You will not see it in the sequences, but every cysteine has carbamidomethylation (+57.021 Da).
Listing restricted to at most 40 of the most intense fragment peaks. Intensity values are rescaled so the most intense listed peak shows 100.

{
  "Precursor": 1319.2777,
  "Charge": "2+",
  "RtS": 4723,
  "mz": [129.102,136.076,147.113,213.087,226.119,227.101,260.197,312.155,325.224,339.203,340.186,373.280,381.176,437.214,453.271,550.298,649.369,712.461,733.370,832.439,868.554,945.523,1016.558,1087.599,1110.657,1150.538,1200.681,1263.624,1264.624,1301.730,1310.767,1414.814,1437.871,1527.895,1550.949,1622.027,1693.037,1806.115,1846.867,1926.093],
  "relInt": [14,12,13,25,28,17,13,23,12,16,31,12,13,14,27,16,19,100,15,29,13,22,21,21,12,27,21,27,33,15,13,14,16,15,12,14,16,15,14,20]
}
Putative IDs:
1) KPVMNYVLAALTLLNQGVPEIIIK - high
Modifications: none; Chemical formula: C123H209N29O32S; Mass error: +2.6 ppm; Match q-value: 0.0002
Explained peaks:
129.10 → y1-18
136.08 → imm Y
147.11 → y1
227.10 → internal PE
260.20 → y2
325.22 → b3
340.19 → internal PEI
373.28 → y3
453.27 → internal PEII
712.46 → y6
733.37 → b6
832.44 → b7
868.55 → y8
945.52 → b8
1016.56 → b9
1087.60 → b10
1110.66 → y10
1200.68 → b11
1301.73 → b12
1310.77 → precursor-17^2
1414.81 → b13
1437.87 → y13
1527.90 → b14
1550.95 → y14
1693.04 → y16
1806.12 → y17
1926.09 → b18

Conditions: Conditions of this sample: organism: Metallosphaera javensis and Candidatus Micrarchaeota ARM-1; material: whole cells; treatment: co-culture with symbiont ARM-1. The digest was prepared with trypsin. The fragmentation method was HCD, and the measurements were made on Orbitrap Exploris 480.